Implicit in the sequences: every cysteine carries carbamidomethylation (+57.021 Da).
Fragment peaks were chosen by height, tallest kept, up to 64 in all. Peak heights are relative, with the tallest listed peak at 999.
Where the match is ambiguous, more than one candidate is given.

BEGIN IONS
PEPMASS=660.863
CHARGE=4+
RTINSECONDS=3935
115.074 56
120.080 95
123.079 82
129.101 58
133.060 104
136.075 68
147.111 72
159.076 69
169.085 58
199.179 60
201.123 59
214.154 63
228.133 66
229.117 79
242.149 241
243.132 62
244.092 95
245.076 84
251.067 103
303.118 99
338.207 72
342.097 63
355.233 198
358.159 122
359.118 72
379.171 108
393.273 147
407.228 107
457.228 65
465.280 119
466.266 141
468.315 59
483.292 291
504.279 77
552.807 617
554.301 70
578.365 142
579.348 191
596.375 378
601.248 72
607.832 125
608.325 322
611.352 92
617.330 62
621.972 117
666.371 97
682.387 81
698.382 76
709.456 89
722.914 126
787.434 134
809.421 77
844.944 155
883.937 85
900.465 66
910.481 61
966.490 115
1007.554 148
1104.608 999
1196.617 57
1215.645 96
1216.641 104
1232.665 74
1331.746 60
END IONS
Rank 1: QILQILDQDELVQPPLDKFPYK, 99%
PTMs: none; Formula: C123H194N28O36; Bonds covered: 16 of 21; From protein: SWI/SNF global transcription activator complex subunit SWP82 (SWP82, P43554); Order taken from the database: Q1-I2, D7-Q8, P15-D17, P20-Y21
Labelled peaks: 120.080 is imm. F; 129.101 is y1-H2O; 136.075 is imm. Y; 147.111 is y1; 201.123 is int(LD-CO); 214.154 is a2; 228.133 is y5+++; 229.117 is int(LD); 242.149 is b2; 243.132 is int(EL); 244.092 is int(DQ); 245.076 is int(DE); 338.207 is b3-NH3; 355.233 is b3; 358.159 is int(DEL); 359.118 is int(DQD); 407.228 is y3; 457.228 is int(DELV); 465.280 is b4-H2O; 466.266 is b4-NH3; 468.315 is int(ILQI); 483.292 is b4; 504.279 is y8++; 552.807 is y9++; 554.301 is y4; 578.365 is b5-H2O; 579.348 is b5-NH3; 596.375 is b5; 607.832 is y10-H2O++; 608.325 is y10-NH3++; 666.371 is y11++; 682.387 is y5; 698.382 is int(PPLDKF); 709.456 is b6; 722.914 is y12++; 787.434 is y13++; 844.944 is y14++; 900.465 is y15-NH3++; 966.490 is y16++; 1007.554 is y8; 1104.608 is y9; 1196.617 is b10; 1215.645 is y10-NH3; 1216.641 is y10-NH3 13C; 1232.665 is y10; 1331.746 is y11

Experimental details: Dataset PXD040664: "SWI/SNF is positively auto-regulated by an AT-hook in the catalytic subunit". The sample is from Saccharomyces cerevisiae. Sample details: material: purified SWI/SNF complex bound to nucleosomes; treatment: BS3 crosslinking; dose: 115 uM BS3; time: 2 h crosslinking. enzyme=trypsin. The mass spectrometer used was LTQ Orbitrap Elite, with HCD as the fragmentation method.